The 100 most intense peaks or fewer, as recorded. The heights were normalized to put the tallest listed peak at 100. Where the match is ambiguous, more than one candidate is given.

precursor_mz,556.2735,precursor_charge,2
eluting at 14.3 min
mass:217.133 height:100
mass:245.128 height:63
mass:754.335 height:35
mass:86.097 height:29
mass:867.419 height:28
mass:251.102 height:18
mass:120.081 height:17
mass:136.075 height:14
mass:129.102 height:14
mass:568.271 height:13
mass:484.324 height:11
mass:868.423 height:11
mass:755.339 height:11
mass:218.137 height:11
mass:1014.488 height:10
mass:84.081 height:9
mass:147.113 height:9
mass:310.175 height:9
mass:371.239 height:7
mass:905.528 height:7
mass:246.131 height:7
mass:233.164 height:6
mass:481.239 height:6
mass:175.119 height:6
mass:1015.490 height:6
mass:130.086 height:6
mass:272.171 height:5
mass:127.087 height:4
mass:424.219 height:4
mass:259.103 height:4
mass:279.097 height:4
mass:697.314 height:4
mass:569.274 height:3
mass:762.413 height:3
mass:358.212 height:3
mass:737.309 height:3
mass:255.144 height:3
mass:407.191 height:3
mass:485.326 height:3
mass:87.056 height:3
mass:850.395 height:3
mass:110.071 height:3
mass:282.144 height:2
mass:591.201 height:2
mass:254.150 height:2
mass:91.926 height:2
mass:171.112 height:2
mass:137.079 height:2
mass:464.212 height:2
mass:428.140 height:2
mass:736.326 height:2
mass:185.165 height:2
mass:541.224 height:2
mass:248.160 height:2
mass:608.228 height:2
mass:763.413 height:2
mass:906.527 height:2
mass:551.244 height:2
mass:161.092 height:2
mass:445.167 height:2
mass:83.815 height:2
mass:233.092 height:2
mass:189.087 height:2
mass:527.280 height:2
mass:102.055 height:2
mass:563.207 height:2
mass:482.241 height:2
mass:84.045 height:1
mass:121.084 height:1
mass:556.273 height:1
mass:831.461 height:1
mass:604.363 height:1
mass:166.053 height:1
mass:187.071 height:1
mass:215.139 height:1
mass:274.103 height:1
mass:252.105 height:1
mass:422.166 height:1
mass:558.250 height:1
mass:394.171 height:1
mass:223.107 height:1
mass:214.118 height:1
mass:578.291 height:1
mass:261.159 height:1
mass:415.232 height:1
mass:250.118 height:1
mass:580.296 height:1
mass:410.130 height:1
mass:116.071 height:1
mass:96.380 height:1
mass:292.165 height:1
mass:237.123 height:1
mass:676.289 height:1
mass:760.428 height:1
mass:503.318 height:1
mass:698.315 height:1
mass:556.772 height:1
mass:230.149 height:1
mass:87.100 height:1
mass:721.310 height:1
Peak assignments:
147.113: y1+
310.175: y2+
424.219: y3+
481.239: y4+
568.271: y5+
697.314: y6+
754.335: y7+
867.419: y8+
1014.488: y9+
245.128: b2+
358.212: b3+
415.232: b4+
129.102: y1-H2O+
130.086: y1-NH3+
292.165: y2-H2O+
407.191: y3-NH3+
464.212: y4-NH3+
551.244: y5-NH3+
736.326: y7-H2O+
737.309: y7-NH3+
850.395: y8-NH3+
217.133: a2+
556.273: parent++
171.112: int. IG
187.071: int. GE
233.164: int. FI-CO
259.103: int. SGN
261.159: int. FI
274.103: int. GES
422.166: int. SGNY
84.045: imm. E-H2O
84.081: imm. K-NH3
86.097: imm. L/I
87.056: imm. N
102.055: imm. E
120.081: imm. F
136.075: imm. Y
87.100: imm. L/I iso1
121.084: imm. F iso1
137.079: imm. Y iso1
218.137: a2+ iso1
246.131: b2+ iso1
482.241: y4+ iso1
556.772: parent++ iso1
569.274: y5+ iso1
698.315: y6+ iso1
755.339: y7+ iso1
868.423: y8+ iso1
1015.490: y9+ iso1
Best hit: PFIGESGNYK, high, 99%
Modified residues: none
Error: -1.9 ppm
Explained intensity: 78%
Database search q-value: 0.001
From protein: Phosphopentomutase (deoB, A3DD83)
Measured neutral mass: 1110.532 Da
Residues whose order the peaks leave open: none

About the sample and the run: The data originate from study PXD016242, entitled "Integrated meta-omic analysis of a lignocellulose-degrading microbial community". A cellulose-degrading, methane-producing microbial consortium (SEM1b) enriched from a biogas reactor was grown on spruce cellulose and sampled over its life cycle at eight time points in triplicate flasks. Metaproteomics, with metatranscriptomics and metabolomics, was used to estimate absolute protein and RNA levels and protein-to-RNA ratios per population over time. The digestion used trypsin. Fragmentation was carried out by HCD, with Q Exactive as the instrument.